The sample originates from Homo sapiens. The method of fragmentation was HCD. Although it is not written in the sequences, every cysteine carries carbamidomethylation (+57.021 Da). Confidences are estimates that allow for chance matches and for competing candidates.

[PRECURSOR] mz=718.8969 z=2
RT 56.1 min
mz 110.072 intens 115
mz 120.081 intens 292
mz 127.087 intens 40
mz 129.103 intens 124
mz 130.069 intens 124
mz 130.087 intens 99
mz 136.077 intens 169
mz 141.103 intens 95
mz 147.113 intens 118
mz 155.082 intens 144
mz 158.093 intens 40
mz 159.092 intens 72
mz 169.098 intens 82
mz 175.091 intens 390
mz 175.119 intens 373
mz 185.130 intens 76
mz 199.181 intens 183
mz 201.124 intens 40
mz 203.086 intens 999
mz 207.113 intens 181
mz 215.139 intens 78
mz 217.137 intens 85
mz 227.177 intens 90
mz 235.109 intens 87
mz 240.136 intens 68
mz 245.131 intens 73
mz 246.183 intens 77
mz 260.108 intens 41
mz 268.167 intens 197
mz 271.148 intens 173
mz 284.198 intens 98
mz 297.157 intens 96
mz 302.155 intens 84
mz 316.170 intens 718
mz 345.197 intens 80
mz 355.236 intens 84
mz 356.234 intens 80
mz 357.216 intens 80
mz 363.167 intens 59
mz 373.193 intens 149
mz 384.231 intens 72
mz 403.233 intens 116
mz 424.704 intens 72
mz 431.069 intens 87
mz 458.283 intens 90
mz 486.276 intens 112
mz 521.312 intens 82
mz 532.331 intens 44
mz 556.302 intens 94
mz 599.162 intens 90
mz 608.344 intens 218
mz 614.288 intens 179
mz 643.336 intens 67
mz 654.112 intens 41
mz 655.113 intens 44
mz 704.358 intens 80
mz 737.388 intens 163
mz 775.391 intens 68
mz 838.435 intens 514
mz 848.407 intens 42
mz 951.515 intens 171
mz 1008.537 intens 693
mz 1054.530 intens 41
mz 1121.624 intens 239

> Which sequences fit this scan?
MAILGITESFQVK (99%)

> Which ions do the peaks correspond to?
* 120.08 = immonium F
* 129.10 = y1-H2O
* 130.09 = y1-NH3
* 147.11 = y1
* 175.09 = a2
* 185.13 = int. AI
* 199.18 = int. IL-CO
* 203.09 = b2
* 207.11 = int. SF-CO
* 215.14 = int. IT
* 227.18 = int. IL
* 235.11 = int. SF
* 246.18 = y2
* 284.20 = int. ILG
* 316.17 = b3
* 355.24 = int. AILG
* 356.23 = y3-H2O
* 357.22 = y3-NH3
* 363.17 = int. SFQ
* 458.28 = a5
* 486.28 = b5
* 521.31 = y4
* 608.34 = y5
* 737.39 = y6
* 838.44 = y7
* 951.52 = y8
* 1008.54 = y9
* 1121.62 = y10

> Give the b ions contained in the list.
b2, b3 and b5.

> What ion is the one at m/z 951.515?
m/z 951.515 corresponds to y8, i.e. the last 8 residues (ITESFQVK), charge 1+.